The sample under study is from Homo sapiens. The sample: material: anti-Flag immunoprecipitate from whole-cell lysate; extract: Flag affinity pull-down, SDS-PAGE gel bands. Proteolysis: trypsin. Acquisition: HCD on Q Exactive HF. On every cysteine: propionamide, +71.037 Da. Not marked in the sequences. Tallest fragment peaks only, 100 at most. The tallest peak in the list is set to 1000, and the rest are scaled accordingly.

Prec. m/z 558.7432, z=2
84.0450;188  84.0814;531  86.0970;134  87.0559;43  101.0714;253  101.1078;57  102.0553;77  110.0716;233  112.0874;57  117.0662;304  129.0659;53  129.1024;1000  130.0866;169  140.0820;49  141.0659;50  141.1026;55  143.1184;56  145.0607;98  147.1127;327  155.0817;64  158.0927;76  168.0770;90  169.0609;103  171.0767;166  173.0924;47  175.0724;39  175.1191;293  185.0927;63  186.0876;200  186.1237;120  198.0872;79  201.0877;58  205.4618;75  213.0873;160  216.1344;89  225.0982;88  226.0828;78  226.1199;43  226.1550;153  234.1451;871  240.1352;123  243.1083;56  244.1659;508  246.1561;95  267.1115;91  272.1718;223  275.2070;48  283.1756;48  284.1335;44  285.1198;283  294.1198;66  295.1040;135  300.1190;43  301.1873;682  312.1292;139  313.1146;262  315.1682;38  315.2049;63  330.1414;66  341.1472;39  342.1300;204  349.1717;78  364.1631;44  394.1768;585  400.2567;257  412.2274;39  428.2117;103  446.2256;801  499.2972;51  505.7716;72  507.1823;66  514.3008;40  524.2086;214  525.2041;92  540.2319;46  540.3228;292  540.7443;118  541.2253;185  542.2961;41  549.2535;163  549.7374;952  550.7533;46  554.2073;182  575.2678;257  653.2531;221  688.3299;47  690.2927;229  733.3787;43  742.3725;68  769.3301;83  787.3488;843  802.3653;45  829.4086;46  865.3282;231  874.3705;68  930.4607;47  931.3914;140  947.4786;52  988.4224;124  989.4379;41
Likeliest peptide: QGGSPDEPDSK
Certainty: 99%
Runners-up: none in contention
PTMs: none
Precursor error: -1.1 ppm
Bonds covered: 10 of 10
Protein match: A-kinase anchor protein 8-like (AKAP8L, Q9ULX6)
Neutral mass: 1115.472 Da
Order not fixed by the main ion series: none
Labelled peaks:
84.0450 immonium E-H2O
84.0814 immonium K-NH3
101.0714 a1+
101.1078 immonium K
102.0553 immonium E
117.0662 GS-CO internal
129.1024 y1-H2O+
130.0866 y1-NH3+
145.0607 GS internal
147.1127 y1+
158.0927 a2+
168.0770 b2-H2O+
169.0609 b2-NH3+
185.0927 SP internal
186.0876 b2+
213.0873 PD internal
216.1344 y2-H2O+
225.0982 b3-H2O+
226.0828 b3-NH3+
234.1451 y2+
243.1083 b3+
300.1190 SPD internal
312.1292 b4-H2O+
313.1146 b4-NH3+
330.1414 b4+
342.1300 PDE internal
349.1717 y3+
394.1768 y7++
428.2117 y4-H2O+
446.2256 y4+
524.2086 b6-H2O+
549.7374 parent-H2O++
554.2073 PDEPD internal
575.2678 y5+
653.2531 b7-H2O+
690.2927 y6+
769.3301 y7-H2O+
787.3488 y7+
865.3282 b9-H2O+
874.3705 y8+
988.4224 y10+